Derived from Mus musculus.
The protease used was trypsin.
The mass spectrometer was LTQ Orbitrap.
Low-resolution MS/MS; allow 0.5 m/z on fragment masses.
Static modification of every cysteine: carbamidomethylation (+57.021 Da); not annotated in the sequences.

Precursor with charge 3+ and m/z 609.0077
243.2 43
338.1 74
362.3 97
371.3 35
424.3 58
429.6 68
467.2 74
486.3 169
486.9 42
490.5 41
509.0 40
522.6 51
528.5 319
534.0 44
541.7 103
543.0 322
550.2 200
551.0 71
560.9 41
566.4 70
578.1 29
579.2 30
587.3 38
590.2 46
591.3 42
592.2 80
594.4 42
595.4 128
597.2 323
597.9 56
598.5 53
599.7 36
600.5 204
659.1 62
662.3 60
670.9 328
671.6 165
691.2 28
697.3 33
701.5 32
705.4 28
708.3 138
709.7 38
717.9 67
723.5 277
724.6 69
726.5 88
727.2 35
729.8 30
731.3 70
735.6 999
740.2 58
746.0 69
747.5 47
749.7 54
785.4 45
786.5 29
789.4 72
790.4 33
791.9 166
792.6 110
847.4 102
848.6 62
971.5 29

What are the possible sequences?
ELIEQLQNK(+6)PSDLGTK(+6) [secure]

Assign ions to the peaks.
424.3 is y4 | 723.5 is y7 | 362.3 is y7²⁺ | 971.5 is y9 | 486.3 is y9²⁺ | 550.2 is y10²⁺ | 670.9 is y12²⁺ | 735.6 is y13²⁺ | 791.9 is y14²⁺ | 528.5 is y14³⁺ | 243.2 is b2 | 726.5 is b6 | 600.5 is b10²⁺ | 701.5 is b12²⁺ | 705.4 is y7-H2O | 595.4 is b5-H2O | 708.3 is b6-H2O | 543.0 is b9-H2O²⁺ | 541.7 is y10-H2O²⁺ or y10-NH3²⁺ | 724.6 is y7 M+1